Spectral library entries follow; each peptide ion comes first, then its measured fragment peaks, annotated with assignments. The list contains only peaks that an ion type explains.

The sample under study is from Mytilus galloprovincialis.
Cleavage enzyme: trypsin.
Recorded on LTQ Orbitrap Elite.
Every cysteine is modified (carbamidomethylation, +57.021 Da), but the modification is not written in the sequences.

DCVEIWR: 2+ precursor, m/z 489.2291
(133.043, 19) imm. C(cam)
(158.093, 16) y1-NH3
(175.119, 79) y1
(201.124, 26) VE-CO internal
(229.118, 39) VE internal
(248.070, 35) a2
(272.175, 10) IW-CO internal
(276.065, 41) b2
(300.171, 10) IW internal
(342.202, 10) VEI internal
(344.171, 77) y2-NH3
(361.198, 32) y2
(474.282, 48) y3
(585.313, 24) y4-H2O
(603.324, 100) y4
(702.393, 69) y5
How sure: 0.98

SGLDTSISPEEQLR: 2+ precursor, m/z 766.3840
(145.061, 16) b2
(175.119, 43) y1
(185.092, 13) SP internal
(189.087, 11) TS internal
(199.072, 11) DT-H2O internal
(201.123, 17) SI internal
(217.082, 13) DT internal
(227.103, 16) PE internal
(229.119, 12) LD internal
(258.144, 19) b3
(271.176, 10) y2-NH3
(286.140, 11) GLD internal
(356.145, 11) PEE internal
(373.172, 12) b4
(416.262, 16) y3
(484.203, 10) PEEQ internal
(545.307, 15) y4
(754.373, 20) y6-NH3
(771.398, 53) y6
(858.430, 100) b9
(971.515, 32) y8
(1058.541, 43) y9
(1159.590, 36) y10
(1274.629, 17) y11
How sure: 0.99

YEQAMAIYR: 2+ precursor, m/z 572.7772
(101.070, 9) imm. Q
(136.076, 100) imm. Y
(175.119, 20) y1
(200.103, 5) QA internal
(265.118, 13) a2
(274.122, 11) AMA internal
(321.155, 14) y2-NH3
(331.143, 5) QAM internal
(338.182, 7) y2
(451.268, 4) y3
(522.303, 10) y4
(653.345, 12) y5
(724.382, 15) y6
(835.410, 7) y7-NH3
(852.442, 13) y7
(981.479, 8) y8
How sure: 0.99